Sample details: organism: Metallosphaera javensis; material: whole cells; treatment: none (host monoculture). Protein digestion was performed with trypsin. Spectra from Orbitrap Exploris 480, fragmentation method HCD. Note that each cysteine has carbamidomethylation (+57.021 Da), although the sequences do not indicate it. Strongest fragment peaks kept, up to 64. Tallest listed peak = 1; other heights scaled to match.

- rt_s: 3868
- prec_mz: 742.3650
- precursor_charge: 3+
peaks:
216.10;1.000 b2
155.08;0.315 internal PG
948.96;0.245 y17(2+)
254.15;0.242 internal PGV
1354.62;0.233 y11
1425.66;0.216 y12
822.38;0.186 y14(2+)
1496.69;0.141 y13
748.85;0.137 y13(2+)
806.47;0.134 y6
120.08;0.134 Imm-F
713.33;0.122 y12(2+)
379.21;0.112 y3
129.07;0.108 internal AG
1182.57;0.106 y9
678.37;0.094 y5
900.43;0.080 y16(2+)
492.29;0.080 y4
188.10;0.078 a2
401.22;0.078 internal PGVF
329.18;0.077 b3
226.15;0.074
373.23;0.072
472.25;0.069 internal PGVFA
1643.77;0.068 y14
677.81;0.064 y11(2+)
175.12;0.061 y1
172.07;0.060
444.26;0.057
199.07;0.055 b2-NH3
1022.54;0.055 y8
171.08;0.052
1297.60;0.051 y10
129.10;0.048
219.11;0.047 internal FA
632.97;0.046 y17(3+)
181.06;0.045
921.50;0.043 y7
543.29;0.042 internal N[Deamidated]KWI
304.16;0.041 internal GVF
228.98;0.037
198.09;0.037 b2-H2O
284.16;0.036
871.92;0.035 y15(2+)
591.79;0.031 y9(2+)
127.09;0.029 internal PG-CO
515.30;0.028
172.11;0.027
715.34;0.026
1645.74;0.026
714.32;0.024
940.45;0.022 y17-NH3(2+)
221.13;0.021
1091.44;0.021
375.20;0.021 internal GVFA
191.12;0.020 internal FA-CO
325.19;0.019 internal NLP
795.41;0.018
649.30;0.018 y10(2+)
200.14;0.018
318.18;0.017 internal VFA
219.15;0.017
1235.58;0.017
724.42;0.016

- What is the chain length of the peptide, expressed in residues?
  Number of residues: 20.

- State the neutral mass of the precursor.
  It comes to 2224.073 Da, via (m/z − 1.00728) × 3.

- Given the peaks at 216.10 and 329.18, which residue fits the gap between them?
  Measured gap 113.08 versus residue mass 113.08: a match to leucine or isoleucine (L/I).

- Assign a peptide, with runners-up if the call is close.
  TNLPGVFAAGDCTN[Deamidated]KWIGFR
Chance of being right: 99%